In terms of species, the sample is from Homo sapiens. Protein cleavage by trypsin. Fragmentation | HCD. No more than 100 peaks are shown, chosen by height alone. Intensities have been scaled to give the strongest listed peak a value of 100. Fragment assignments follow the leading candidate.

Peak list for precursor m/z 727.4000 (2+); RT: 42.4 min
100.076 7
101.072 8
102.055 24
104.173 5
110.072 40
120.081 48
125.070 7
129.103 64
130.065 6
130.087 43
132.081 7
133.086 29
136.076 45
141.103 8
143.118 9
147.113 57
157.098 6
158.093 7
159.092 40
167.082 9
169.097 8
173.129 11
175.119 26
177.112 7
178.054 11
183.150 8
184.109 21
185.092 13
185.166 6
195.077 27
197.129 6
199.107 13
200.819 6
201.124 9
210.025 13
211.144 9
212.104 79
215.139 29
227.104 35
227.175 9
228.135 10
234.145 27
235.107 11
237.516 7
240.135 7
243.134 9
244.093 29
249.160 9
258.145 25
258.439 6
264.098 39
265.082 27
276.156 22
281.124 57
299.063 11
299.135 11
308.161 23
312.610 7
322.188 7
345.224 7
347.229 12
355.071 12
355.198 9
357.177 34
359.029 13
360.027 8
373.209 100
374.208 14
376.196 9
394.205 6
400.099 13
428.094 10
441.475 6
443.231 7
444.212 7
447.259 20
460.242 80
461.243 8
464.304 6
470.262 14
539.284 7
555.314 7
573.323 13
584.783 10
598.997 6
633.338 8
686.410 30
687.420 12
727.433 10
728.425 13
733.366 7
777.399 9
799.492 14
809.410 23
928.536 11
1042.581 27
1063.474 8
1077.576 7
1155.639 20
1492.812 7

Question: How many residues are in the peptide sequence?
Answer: Length: 13 residues.

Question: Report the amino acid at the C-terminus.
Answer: The residue is lysine (K).

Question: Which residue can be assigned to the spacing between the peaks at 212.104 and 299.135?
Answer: The observed gap, 87.031, agrees with the residue mass of serine (S), 87.032.

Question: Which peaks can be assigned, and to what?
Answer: 147.113 y1 +K | 276.156 y2 +E | 373.209 y3 +P | 460.242 y4 +S | 573.323 y5 +L | 686.410 y6 +L | 799.492 y7 +I | 928.536 y8 +Q[Deamidated] | 1042.581 y9 +N | 212.104 b2 +NP | 299.135 b3 +S | 129.103 y1-H2O | 130.087 y1-NH3 | 258.145 y2-H2O | 355.198 y3-H2O | 555.314 y5-H2O | 195.077 b2-NH3 | 281.124 b3-H2O | 394.205 b4-H2O | 184.109 a2 | 357.177 int INQ[Deamidated] | 444.212 int SINQ[Deamidated] | 470.262 int INQ[Deamidated]I | 102.055 immonium E | 461.243 y4+i

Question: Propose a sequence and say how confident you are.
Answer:
  NPSINQ[Deamidated]ILLSPEK (90%)
  NPSIN[Deamidated]QILLSPEK (10%)
The doubt is over which residue is modified.